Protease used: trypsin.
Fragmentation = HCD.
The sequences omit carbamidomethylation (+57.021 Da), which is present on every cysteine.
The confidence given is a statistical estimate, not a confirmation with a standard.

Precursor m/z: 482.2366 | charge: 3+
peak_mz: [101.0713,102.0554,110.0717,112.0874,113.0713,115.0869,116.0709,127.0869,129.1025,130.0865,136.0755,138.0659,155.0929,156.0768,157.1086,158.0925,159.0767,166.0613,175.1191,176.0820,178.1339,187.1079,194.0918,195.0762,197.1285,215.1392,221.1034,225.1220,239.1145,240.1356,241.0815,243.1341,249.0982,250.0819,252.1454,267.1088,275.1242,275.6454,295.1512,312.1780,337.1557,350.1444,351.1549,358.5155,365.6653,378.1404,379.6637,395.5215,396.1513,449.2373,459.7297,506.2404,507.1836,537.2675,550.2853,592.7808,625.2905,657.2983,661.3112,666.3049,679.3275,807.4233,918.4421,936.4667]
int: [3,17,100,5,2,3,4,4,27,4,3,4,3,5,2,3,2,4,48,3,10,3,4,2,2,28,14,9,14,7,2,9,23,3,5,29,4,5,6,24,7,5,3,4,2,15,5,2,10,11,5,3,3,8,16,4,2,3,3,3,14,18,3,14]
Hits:
1. LEEHEKETHHR (99%)
Elemental formula: C60H93N21O21; Calculated monoisotopic mass: 1443.6855 Da; Error: +1.7 ppm; Bond coverage: 10 of 10; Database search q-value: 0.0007; Stretches of unproven order: none
Peak annotations:
imm(E): 102.06
imm(H): 110.07
imm(R-NH3): 112.09
y1-H2O: 157.11
y1-NH3: 158.09
y1: 175.12
a2: 215.14
internal TH-H2O: 221.10
y3++: 225.12
internal TH: 239.11
b2: 243.13
internal EH-H2O: 249.10
internal EH: 267.11
internal HH: 275.12
y4++: 275.65
y2-NH3: 295.15
y2: 312.18
y8+++: 358.52
internal EEH-H2O: 378.14
internal EEH: 396.15
y3: 449.24
y7-H2O++: 459.73
y8++: 537.27
y4: 550.29
y9-H2O++: 592.78
y10-H2O++: 657.30
y5-H2O: 661.31
y10++: 666.30
y5: 679.33
y6: 807.42
y7: 936.47